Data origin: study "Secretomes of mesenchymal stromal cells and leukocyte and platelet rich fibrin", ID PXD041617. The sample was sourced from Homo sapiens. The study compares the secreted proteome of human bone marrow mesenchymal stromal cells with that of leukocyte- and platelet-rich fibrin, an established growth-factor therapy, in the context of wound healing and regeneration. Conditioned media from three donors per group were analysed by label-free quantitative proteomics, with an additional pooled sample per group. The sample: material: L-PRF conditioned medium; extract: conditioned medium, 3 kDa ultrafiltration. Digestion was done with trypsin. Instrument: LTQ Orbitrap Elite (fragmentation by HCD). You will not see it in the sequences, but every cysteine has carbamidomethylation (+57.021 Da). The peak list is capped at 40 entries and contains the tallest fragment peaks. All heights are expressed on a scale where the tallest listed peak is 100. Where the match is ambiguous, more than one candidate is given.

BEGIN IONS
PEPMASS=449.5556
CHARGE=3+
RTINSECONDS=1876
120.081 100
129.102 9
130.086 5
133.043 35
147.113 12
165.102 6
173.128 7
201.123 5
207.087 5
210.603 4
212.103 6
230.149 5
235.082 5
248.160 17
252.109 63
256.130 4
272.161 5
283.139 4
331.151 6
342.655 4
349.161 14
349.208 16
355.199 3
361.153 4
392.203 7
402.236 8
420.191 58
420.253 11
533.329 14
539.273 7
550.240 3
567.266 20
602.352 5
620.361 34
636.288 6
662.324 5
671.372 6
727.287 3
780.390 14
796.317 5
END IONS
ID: HNPAFCSLATTK
Estimated probability: 99%
Other possibilities: n/a
Share of listed intensity explained: 79%; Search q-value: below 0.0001; Protein match: Complement C3 (C3, P01024); Protein positions: 868-879; Taxon: Homo sapiens; Measured neutral mass: 1345.645 Da
Assignments: {"y1+ +K": 147.113, "y2+ +T": 248.160, "y3+ +T": 349.208, "y5+ +LA": 533.329, "y6+ +S": 620.361, "y7+ +C": 780.390, "b2+ +HN": 252.109, "b3+ +P": 349.161, "b4++ +A": 210.603, "b5+ +F": 567.266, "y1-H2O+": 129.102, "y1-NH3+": 130.086, "y2-H2O+": 230.149, "y4-H2O+": 402.236, "y6-H2O+": 602.352, "y10-H2O++": 539.273, "b2-NH3+": 235.082, "b3-H2O+": 331.151, "b5-NH3+": 550.240, "b7-H2O+": 796.317, "internal SL-CO": 173.128, "internal SL": 201.123, "internal NP": 212.103, "internal SLA": 272.161, "internal NPA": 283.139, "internal CSL": 361.153, "imm. F": 120.081, "imm. C(cam)": 133.043}